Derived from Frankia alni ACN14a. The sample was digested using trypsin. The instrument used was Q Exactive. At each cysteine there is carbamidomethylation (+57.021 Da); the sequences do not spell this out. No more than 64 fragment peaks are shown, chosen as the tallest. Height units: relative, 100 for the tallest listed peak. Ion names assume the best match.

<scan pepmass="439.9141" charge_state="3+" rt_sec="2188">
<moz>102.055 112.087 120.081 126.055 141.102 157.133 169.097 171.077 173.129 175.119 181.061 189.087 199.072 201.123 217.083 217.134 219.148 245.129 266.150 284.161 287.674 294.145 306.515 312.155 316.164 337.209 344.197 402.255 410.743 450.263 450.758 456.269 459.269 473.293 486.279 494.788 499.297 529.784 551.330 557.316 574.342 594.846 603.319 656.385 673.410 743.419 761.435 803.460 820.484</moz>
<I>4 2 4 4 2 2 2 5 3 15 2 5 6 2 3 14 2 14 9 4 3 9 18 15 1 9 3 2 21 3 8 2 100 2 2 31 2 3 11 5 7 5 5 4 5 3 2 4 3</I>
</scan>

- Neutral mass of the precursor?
  1316.720 Da, from (m/z − 1.00728) × 3.

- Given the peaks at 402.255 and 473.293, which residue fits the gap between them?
  The residue mass of alanine (A) is 71.037, which matches the gap of 71.038.

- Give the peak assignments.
  a1	102.055
immonium R-NH3	112.087
immonium F	120.081
internal AP-CO	141.102
internal AP	169.097
internal SL-CO	173.129
y1	175.119
a2	189.087
b2-H2O	199.072
internal SL	201.123
b2	217.083
internal PF-CO	217.134
internal PF	245.129
y5^2+	287.674
b3-H2O	312.155
internal APF	316.164
y6^2+	337.209
internal PFV	344.197
y3	402.255
y7^2+	410.743
y8-H2O^2+	450.263
y8-NH3^2+	450.758
y4-NH3	456.269
y8^2+	459.269
y4	473.293
y9-NH3^2+	486.279
y9^2+	494.788
y10^2+	551.330
y5-NH3	557.316
y5	574.342
y11^2+	594.846
y6-NH3	656.385
y6	673.410
y7-NH3	803.460
y7	820.484

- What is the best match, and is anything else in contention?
    ESLAPFVTAARR (prob. 0.99)